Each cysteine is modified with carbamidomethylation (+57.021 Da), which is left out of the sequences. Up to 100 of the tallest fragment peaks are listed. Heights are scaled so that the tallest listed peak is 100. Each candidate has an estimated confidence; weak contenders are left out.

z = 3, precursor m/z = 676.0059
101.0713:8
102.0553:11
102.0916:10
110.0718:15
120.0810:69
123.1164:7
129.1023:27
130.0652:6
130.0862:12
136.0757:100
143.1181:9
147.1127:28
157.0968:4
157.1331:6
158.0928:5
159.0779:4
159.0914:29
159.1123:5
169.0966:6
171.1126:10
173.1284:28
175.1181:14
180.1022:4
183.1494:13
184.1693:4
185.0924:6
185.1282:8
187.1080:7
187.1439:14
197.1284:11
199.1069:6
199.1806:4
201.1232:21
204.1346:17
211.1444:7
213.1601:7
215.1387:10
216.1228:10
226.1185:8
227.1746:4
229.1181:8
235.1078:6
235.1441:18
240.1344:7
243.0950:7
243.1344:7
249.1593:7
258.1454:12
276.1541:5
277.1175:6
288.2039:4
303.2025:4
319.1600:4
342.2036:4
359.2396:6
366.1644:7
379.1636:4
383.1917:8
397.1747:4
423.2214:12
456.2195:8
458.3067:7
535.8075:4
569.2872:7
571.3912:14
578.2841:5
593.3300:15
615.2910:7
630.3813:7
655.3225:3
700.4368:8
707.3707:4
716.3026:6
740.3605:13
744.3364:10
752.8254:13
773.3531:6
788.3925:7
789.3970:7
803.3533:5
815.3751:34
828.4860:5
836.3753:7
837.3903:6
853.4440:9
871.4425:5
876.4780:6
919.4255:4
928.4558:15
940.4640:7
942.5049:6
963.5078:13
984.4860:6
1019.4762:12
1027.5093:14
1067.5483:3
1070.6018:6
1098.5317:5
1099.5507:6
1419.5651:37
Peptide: VPSTETEALASSLM[+15.9949]GLFEK
Confidence: confident
Could also be: none close
Mods: oxidation on M14
Molecular formula: C88H144N20O32S
Calculated mass: 2024.9976 Da
Share of listed intensity explained: 32%
Bond coverage: 13 of 18
Source protein: Rab GDP dissociation inhibitor (gdi2, Q7ZVL9)
Location: 119-137
Peak assignments: 102.0553 = imm. E; 120.0810 = imm. F; 129.1023 = y1-18; 130.0652 = y2-17^2+; 130.0862 = y1-17; 147.1127 = y1; 197.1284 = b2; 258.1454 = y2-18; 276.1541 = y2; 423.2214 = y3; 593.3300 = y5; 615.2910 = b6; 740.3605 = y6; 744.3364 = b7; 815.3751 = b8; 853.4440 = y7; 876.4780 = y8-64; 928.4558 = b9; 940.4640 = y8; 963.5078 = y9-64; 1027.5093 = y9; 1098.5317 = y10

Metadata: Sample: Danio rerio. Conditions of this sample: material: larval heads. The protease here was trypsin. Analysis was carried out on Q Exactive. Multiply charged fragments may be listed at their singly charged m/z, since the data were charge-deconvoluted.